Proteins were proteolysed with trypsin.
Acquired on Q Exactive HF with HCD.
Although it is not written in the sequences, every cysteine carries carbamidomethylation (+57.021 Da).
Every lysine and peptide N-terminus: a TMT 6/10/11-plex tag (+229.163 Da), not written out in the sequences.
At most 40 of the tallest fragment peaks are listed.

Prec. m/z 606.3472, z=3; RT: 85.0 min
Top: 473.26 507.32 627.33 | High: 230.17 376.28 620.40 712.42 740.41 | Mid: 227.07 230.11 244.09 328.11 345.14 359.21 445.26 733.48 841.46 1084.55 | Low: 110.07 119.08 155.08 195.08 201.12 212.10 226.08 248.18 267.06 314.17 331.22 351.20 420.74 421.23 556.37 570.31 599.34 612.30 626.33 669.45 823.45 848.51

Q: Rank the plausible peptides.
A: ENPGLTQDIIMK
Chance of being right: 99%

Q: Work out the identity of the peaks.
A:
int. PG 155.08
int. NP 212.10
int. TQ 230.11
whole tag 230.17
int. QD 244.09
a_1 331.22
int. TQD 345.14
b_1 359.21
y_1 376.28
a_2 445.26
b_2 473.26
y_2 507.32
b_3 570.31
a_4 599.34
int. PGLTQD 612.30
y_3 620.40
b_4 627.33
a_5 712.42
y_4 733.48
b_5 740.41
b_6-H2O 823.45
b_6 841.46
y_5 848.51
b_8 1084.55

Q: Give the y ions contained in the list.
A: y1, y2, y3, y4 and y5.

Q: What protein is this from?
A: Programmed cell death protein 10 (PDCD10, Q9BUL8), residues 54 to 65.

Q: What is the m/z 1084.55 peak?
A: Assignment for m/z 1084.55: b_8, i.e. the first 8 residues (ENPGLTQD), charge 1+.